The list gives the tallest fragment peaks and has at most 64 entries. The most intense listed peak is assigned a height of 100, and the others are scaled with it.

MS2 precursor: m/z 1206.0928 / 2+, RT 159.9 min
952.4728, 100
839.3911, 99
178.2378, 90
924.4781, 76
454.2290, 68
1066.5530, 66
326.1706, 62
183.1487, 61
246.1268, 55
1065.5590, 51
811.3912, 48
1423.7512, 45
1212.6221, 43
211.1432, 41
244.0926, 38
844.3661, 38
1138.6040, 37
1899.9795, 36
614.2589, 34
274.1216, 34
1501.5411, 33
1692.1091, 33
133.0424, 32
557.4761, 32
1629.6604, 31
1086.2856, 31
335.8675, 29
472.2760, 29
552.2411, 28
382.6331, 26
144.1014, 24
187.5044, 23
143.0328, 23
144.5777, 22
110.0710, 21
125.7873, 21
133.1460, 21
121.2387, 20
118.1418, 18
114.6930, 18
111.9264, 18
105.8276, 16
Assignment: SLGLTDDHIIFPIPIDQC(+57.02)IDE
Chance of being right: 0.85
Other contenders: none found
Modifications: carbamidomethylation on C18 | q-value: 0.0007 | Stretches of unproven order: S1-T5, D6-H8, P12-E21
Ions assigned: immonium H 110.0710 | immonium C(cam) 133.0424 | int. PID 326.1706 | int. PIDQ 454.2290 | b5 472.2760 | int. PIDQC(+57.02) 614.2589 | a8 811.3912 | b8 839.3911 | a9 924.4781 | b9 952.4728 | b10 1065.5590 | b19-17^2+ 1066.5530 | b11 1212.6221

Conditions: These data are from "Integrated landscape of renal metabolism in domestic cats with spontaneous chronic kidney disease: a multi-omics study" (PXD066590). Biological source: Felis catus. Conditions of this sample: material: kidney cortex. For digestion, trypsin was used. MS/MS acquired on Orbitrap Fusion Lumos.